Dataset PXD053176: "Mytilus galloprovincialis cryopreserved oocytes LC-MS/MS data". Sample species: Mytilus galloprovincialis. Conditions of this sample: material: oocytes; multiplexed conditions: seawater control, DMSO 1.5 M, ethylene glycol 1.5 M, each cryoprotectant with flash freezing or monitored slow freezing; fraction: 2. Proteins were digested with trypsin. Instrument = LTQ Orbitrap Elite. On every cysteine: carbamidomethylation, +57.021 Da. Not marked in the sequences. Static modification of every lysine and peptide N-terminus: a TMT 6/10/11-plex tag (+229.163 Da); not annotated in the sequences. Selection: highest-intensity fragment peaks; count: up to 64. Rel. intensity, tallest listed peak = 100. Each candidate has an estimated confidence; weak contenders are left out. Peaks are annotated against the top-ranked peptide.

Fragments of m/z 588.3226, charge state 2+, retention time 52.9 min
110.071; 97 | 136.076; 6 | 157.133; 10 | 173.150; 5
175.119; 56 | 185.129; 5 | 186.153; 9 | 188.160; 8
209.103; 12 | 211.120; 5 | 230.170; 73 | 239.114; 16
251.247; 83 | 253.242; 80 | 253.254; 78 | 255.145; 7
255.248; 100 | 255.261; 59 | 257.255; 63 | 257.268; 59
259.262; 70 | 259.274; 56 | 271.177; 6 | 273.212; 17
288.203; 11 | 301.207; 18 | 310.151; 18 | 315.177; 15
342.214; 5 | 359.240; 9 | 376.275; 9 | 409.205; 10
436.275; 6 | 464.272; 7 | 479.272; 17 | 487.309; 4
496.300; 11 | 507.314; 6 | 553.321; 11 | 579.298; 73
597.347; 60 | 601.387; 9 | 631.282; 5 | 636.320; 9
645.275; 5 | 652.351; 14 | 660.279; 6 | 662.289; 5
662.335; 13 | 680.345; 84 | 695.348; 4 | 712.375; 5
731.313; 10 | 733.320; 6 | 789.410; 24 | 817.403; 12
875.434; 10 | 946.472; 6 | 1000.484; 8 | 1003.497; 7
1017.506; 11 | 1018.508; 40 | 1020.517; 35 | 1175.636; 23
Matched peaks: 175.119 -> y1 +R, 288.203 -> y2 +I, 359.240 -> y3 +A, 496.300 -> y4 +H, 597.347 -> y5 +T, 712.375 -> y6 +D, 875.434 -> y7 +Y, 301.207 -> b1 +A, 464.272 -> b2 +Y, 579.298 -> b3 +D, 680.345 -> b4 +T, 817.403 -> b5 +H, 409.205 -> b5^2, 271.177 -> y2-17, 342.214 -> y3-17, 479.272 -> y4-17, 695.348 -> y6-17, 662.335 -> b4-18, 273.212 -> a1, 436.275 -> a2, 652.351 -> a4, 789.410 -> a5, 1175.636 -> p, 310.151 -> internal THA, 110.071 -> imm H, 136.076 -> imm Y, 230.170 -> whole tag
Ranked matches: {"AYDTHAIR": 0.99}
Mods: only the fixed ones
Chemical formula: C49[13C]4H83N14[15N]O15
Precursor mass error: +0.8 ppm
Cleavages seen: 7 of 7
Protein: Filamin (MGAL_10B000650, A0A8B6DL76)
Position in protein: 883-890
Order not fixed by the main ion series: none